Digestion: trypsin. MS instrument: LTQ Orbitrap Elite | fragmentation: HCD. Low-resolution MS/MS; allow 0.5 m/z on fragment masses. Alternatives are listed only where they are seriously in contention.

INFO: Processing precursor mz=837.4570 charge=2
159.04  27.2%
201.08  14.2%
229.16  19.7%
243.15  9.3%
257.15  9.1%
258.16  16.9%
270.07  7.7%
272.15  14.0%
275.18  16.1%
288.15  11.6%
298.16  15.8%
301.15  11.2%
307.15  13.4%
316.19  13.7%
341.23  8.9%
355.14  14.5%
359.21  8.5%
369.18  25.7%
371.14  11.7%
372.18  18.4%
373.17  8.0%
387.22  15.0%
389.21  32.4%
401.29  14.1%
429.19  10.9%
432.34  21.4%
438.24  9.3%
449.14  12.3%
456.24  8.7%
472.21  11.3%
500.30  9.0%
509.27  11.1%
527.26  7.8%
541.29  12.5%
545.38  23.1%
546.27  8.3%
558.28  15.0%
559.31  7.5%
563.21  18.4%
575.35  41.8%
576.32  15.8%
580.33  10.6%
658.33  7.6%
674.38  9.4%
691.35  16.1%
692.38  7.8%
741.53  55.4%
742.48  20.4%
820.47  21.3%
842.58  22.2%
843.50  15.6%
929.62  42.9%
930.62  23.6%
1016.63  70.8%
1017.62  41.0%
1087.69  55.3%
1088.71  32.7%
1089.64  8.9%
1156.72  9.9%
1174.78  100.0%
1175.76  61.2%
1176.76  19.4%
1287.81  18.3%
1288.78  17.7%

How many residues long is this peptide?
17 amino acid residues.

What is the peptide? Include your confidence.
VESALSASSTPVIGTVR, 99%

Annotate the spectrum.
b2	229.16
a3	288.15
b3-H2O	298.16
b3	316.19
a4	359.21
b4-H2O	369.18
b4	387.22
y4	432.34
b5	500.30
y5-H2O	527.26
y5	545.38
y5 isotope	546.27
b7	658.33
y7	741.53
y7 isotope	742.48
y8	842.58
y8 isotope	843.50
y9	929.62
y9 isotope	930.62
y10	1016.63
y10 isotope	1017.62
y11	1087.69
y11 isotope	1088.71
y12-H2O	1156.72
y12	1174.78
y12 isotope	1175.76
y13	1287.81
y13 isotope	1288.78